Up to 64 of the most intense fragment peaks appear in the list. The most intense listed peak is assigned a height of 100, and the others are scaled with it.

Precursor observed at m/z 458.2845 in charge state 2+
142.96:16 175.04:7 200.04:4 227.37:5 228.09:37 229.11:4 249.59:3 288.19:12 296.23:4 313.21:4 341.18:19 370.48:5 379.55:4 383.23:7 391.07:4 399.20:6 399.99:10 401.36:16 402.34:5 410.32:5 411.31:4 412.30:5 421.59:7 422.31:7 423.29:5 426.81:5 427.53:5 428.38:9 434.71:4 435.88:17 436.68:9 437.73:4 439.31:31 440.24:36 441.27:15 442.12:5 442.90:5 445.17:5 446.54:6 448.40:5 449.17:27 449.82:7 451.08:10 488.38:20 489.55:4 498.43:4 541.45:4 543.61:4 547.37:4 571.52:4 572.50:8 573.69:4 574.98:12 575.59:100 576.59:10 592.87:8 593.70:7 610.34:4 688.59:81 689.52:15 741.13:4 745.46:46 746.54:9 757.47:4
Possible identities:
#1 [Carbamidomethyl]-LGISSLIR 85%
Formula: C40H74N12O12
Calculated monoisotopic mass: 914.5549 Da
Precursor mass error: -0.5 ppm
Protein: Glycogen debranching enzyme (Agl, F8VPN4)
Species: Mus musculus
Neutral mass: 914.554 Da
Order taken from the database: none
What each peak is: {"a1": 142.96, "y1": 175.04, "b2": 228.09, "y2": 288.19, "a3": 313.21, "b3": 341.18, "y3": 401.36, "y3 isotope": 402.34, "b4-H2O": 410.32, "b4": 428.38, "p-H2O 2+": 449.17, "y4": 488.38, "y4 isotope": 489.55, "y5": 575.59, "y5 isotope": 576.59, "b6-H2O": 610.34, "y6": 688.59, "y6 isotope": 689.52, "y7": 745.46, "y7 isotope": 746.54}

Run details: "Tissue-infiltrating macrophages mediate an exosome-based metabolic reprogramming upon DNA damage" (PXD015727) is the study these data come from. The sample was taken from Mus musculus. Sample conditions: run type: fraction series; material: bone marrow-derived macrophage conditioned medium; medium: serum-free medium; time: 24 hours culture; extract: SDS-PAGE gel slices, in-gel trypsin digest. Protease used: trypsin. The instrument was LTQ Orbitrap. Expect fragment mass errors of up to 0.5 m/z.